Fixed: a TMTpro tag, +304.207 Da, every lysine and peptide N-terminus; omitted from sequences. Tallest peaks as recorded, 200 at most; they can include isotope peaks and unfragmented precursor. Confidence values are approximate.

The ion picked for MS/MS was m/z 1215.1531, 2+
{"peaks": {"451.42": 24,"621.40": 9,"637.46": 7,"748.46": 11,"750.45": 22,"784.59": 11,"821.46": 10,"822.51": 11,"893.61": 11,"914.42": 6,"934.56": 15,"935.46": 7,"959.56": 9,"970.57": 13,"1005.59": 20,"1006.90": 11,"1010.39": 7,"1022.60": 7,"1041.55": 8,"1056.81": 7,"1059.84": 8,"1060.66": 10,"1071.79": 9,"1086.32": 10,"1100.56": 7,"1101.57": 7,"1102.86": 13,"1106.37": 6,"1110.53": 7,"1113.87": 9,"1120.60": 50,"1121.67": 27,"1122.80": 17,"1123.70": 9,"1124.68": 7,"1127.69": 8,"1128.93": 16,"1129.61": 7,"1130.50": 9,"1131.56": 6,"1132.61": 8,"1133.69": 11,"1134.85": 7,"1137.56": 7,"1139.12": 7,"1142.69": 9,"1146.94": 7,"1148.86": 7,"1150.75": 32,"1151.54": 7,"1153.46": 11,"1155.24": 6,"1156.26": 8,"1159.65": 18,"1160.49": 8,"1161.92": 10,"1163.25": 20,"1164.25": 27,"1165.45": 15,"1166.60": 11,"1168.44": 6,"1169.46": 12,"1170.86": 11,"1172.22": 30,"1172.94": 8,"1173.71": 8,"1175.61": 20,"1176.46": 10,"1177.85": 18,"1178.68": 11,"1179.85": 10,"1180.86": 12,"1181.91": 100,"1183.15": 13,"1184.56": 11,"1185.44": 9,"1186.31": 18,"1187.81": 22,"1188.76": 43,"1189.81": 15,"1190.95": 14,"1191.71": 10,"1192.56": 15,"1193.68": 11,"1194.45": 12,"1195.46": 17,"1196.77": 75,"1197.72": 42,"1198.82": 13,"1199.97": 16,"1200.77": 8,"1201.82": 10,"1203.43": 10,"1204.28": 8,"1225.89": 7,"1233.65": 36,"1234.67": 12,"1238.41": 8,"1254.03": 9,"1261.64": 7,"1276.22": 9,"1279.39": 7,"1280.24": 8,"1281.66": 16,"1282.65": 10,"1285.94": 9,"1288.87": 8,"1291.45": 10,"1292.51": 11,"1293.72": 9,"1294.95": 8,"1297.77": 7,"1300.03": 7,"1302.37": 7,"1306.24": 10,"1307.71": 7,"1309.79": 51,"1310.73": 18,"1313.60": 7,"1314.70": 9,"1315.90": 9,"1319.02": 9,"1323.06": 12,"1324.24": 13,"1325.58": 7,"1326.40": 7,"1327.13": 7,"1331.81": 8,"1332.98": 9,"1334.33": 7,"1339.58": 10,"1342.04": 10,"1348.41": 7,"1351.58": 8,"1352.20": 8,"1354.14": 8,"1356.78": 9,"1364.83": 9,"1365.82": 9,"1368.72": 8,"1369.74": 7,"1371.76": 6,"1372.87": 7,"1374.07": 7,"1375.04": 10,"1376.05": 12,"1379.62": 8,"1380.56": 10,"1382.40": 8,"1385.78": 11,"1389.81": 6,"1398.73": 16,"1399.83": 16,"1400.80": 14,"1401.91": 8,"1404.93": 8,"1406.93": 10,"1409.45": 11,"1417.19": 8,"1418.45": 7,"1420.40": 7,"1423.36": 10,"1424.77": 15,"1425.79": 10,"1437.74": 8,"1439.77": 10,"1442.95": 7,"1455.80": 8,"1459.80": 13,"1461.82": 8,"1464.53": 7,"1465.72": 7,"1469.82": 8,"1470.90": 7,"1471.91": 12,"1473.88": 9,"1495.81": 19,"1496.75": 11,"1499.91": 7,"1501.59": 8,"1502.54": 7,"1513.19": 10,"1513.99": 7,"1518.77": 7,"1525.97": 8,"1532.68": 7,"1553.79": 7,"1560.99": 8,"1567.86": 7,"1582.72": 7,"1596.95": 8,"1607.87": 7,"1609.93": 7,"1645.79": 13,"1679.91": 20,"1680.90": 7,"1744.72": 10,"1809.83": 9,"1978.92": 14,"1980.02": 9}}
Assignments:
451.42  y1
621.40  y3
784.59  y4
970.57  y5
1196.77  y7
1309.79  y8
1424.77  y9
1495.81  y10
748.46  y10++
1679.91  y12
750.45  b4
821.46  b5
934.56  b6
1005.59  b7
1120.60  b8
1233.65  b9
1459.80  b11
1645.79  b12
935.46  b6 13C
1121.67  b8 13C
1197.72  y7 13C
1234.67  b9 13C
1310.73  y8 13C
1425.79  y9 13C
1496.75  y10 13C
1680.90  y12 13C
Peptide: AMQDALADLPEWYGIK
Probability correct: 99%
Error: -1.7 ppm | Bonds covered: 10 of 15 | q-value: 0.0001 | From protein: Leucine--tRNA ligase, mitochondrial (LARS2, Q15031) | Location: 251-266 | Protein's organism: Homo sapiens | Measured neutral mass: 2428.292 Da

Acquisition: The sample derives from Homo sapiens. Conditions of this sample: strain: HEK293T; material: cultured cells; extract: AHA-labelled newly synthesized proteins, streptavidin enrichment. Digest: trypsin. Recorded with CID fragmentation (instrument: Orbitrap Fusion Lumos). Expect fragment mass errors of up to 0.5 m/z.